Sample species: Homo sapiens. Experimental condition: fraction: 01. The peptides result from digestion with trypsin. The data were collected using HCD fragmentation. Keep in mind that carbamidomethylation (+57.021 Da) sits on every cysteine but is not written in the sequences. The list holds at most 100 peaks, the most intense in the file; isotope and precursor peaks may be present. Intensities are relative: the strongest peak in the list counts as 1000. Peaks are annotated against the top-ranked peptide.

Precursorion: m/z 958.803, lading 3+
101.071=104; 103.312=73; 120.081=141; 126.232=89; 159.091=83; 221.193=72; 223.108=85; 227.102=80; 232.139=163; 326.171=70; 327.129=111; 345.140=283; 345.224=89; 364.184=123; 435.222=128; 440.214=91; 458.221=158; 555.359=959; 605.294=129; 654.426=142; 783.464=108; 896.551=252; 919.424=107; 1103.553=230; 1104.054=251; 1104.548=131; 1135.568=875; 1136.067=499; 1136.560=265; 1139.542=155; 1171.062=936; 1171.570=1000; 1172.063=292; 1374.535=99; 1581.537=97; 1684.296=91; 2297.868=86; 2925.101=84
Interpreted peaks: [(555.36, "y5"), (1135.57, "y21 2+"), (1136.07, "y21 2+ 13C"), (345.14, "b3"), (1136.56, "y21 2+ 13C2"), (896.55, "y8"), (1104.05, "y21-CH4SO 2+ 13C"), (1103.55, "y21-CH4SO 2+"), (232.14, "y2"), (458.22, "b4"), (654.43, "y6"), (120.08, "imm. F"), (1104.55, "y21-CH4SO 2+ 13C2"), (605.29, "b5"), (327.13, "b3-H2O"), (783.46, "y7"), (101.07, "imm. Q"), (440.21, "b4-H2O"), (345.22, "y3"), (326.17, "EVP internal")]
Best match: ESQIFPPTTGGAELM[Oxidation]CQDLEVPLLGR
Confidence: 0.90
Mods: oxidation on M15 | Molecular formula: C124H200N32O42S2 | Calculated monoisotopic mass: 2873.3939 Da | Matched intensity: 58% | Source protein: Cytosolic Fe-S cluster assembly factor NUBP1 (NUBP1, P53384) | Species: Homo sapiens | Precursor neutral mass: 2873.387 Da